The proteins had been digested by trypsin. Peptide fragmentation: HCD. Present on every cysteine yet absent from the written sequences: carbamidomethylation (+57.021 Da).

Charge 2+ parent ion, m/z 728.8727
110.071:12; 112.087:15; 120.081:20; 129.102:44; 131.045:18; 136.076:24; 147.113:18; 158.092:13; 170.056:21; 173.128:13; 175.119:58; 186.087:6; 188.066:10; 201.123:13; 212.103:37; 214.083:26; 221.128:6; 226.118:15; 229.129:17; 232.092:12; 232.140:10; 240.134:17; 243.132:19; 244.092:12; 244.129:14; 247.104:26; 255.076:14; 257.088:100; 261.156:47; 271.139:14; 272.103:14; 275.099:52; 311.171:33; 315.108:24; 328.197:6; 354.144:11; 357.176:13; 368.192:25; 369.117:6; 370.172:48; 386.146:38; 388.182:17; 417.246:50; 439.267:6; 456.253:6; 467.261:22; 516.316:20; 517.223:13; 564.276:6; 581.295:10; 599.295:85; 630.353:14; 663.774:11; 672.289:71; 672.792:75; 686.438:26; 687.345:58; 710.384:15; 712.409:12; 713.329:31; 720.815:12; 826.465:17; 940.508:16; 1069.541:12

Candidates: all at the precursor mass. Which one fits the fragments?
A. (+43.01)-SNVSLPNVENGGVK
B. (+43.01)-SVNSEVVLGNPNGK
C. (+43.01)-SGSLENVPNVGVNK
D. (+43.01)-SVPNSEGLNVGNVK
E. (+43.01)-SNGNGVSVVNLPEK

Option C. Ion matches (b and y): 2 for A, 2 for B, 12 for C, 5 for D and 2 for E.

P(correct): 0.99
Ion assignments:
* 129.102 = y1-H2O+
* 131.045 = b1+
* 147.113 = y1+
* 170.056 = b2-H2O+
* 188.066 = b2+
* 244.129 = y2-NH3+
* 247.104 = a3+
* 257.088 = b3-H2O+
* 261.156 = y2+
* 271.139 = internal-NVG
* 275.099 = b3+
* 311.171 = internal-NVP
* 357.176 = internal-LEN
* 368.192 = internal-PNVG
* 370.172 = b4-H2O+
* 388.182 = b4+
* 417.246 = y4+
* 467.261 = internal-PNVGV
* 516.316 = y5+
* 517.223 = b5+
* 630.353 = y6+
* 710.384 = y7-NH3+
* 826.465 = y8+
* 940.508 = y9+